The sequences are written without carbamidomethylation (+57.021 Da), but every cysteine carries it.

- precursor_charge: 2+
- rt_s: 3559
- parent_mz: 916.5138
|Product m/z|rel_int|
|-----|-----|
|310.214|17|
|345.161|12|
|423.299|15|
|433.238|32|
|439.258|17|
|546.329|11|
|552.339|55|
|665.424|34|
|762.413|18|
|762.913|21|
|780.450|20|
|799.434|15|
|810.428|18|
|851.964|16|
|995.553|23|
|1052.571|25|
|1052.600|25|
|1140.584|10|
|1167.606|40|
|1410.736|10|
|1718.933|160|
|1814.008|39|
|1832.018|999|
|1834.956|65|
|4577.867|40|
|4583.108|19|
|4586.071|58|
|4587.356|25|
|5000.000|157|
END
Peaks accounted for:
- y4, 433.238
- y5, 546.329
- y7, 810.428
- y9, 995.553
- y10, 1052.571
- y11, 1167.606
- y16, 1718.933
- b3, 310.214
- b4, 423.299
- b5, 552.339
- b6, 665.424
- b7, 780.450
- parent, 1832.018
- internal PVLE, 439.258
Candidate peptides:
  IPVLEIDGGKYTIAQSK [99%]
PTMs: none
Formula: C83H138N20O26
Intensity explained: 73%
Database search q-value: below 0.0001
Order taken from the database: P2-V3, G9-K10, Y11-T12, A14-K17

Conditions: Sample species: Adineta vaga. Sample details: material: whole animal soluble protein extract. The proteins had been digested by trypsin. Spectra were acquired on timsTOF Pro.